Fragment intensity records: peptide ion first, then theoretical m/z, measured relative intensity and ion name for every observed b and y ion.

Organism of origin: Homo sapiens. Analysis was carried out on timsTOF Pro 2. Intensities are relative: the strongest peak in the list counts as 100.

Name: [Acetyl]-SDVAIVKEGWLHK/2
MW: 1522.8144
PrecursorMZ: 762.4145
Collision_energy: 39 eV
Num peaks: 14
284.172 73 y2+
344.145 49 b3+
397.256 22 y3+
415.182 100 b4+
528.266 23 b5+
627.335 32 b6+
640.357 38 y5+
769.399 39 y6+
884.472 44 b8+
897.494 32 y7+
941.494 64 b9+
996.562 43 y8+
1109.647 43 y9+
1180.684 45 y10+

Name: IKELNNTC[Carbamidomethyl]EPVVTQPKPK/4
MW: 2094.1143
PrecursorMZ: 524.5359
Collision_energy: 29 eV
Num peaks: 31
242.186 11 b2+
244.166 41 y2+
349.713 10 y6++
371.229 7 b3+
372.261 13 y3+
399.248 13 y7++
407.227 38 b7++
448.782 28 y8++
469.313 86 y4+
484.313 16 b4+
497.308 100 y9++
551.763 10 b9++
561.830 12 y10++
597.372 25 y5+
598.356 31 b5+
600.290 17 b10++
641.845 14 y11++
692.369 9 y12++
698.420 68 y6+
699.358 8 b12++
712.399 17 b6+
749.390 10 y13++
797.488 53 y7+
806.412 11 y14++
813.446 15 b7+
896.556 21 y8+
973.477 18 b8+
993.609 12 y9+
1102.520 8 b9+
1122.652 6 y10+
1298.641 8 b11+

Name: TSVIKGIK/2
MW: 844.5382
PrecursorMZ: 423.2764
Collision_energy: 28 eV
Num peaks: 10
260.197 28 y2+
317.218 54 y3+
401.239 28 b4+
445.313 81 y4+
529.334 24 b5+
558.397 100 y5+
586.356 71 b6+
657.466 84 y6+
699.440 25 b7+
744.498 75 y7+

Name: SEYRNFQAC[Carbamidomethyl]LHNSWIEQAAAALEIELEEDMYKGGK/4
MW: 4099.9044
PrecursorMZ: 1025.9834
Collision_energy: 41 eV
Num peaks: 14
261.156 17 y3+
649.800 75 y11++
703.817 63 b11++
706.342 42 y12++
760.839 88 b12++
770.864 72 y13++
798.381 34 y7+
897.394 100 b14++
927.424 34 y8+
1018.458 65 b16++
1056.467 49 y9+
1118.005 28 b18++
1156.484 34 b9+
1169.551 26 y10+

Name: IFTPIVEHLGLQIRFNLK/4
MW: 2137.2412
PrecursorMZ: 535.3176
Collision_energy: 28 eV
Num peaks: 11
261.160 51 b2+
374.240 6 y3+
469.261 42 b8++
544.832 68 y9++
669.904 42 y11++
677.409 78 y5+
734.425 72 y12++
783.959 80 y13++
840.501 100 y14++
889.028 60 y15++
1088.657 46 y9+